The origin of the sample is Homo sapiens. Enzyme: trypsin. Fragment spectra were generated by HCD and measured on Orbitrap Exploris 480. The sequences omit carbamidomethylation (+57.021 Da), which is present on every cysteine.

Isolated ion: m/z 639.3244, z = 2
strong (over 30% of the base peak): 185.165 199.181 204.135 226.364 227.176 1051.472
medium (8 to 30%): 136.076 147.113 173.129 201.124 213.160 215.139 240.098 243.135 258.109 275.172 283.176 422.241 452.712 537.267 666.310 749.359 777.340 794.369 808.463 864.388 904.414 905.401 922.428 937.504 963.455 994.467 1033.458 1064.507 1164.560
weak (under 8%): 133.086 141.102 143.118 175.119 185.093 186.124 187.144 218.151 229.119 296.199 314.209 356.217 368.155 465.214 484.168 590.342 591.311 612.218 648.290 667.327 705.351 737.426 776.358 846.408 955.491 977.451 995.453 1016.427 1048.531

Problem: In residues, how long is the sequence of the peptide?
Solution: 11 residues.

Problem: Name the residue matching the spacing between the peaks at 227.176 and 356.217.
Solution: A residue mass of 129.043, that of glutamate (E), matches the observed gap of 129.041.

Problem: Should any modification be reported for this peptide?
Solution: Nope.

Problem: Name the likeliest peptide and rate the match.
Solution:
1. LLEQQEDFAGK [99%]

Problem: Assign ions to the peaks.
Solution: 147.11 = y1; 186.12 = y2-H2O; 199.18 = a2; 204.14 = y2; 215.14 = int LE-CO; 227.18 = b2; 240.10 = int EQ-H2O; 243.14 = int LE; 258.11 = int EQ; 275.17 = y3; 356.22 = b3; 422.24 = y4; 452.71 = y8-H2O++; 537.27 = y5; 666.31 = y6; 776.36 = y7-H2O; 777.34 = y7-NH3; 794.37 = y7; 904.41 = y8-H2O; 905.40 = y8-NH3; 922.43 = y8; 1033.46 = y9-H2O; 1051.47 = y9; 1164.56 = y10

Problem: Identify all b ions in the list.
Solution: b2 and b3.

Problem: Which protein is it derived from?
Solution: Centrosomal protein of 89 kDa (CEP89, Q96ST8), residues 672 to 682.

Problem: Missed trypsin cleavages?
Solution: Zero missed sites.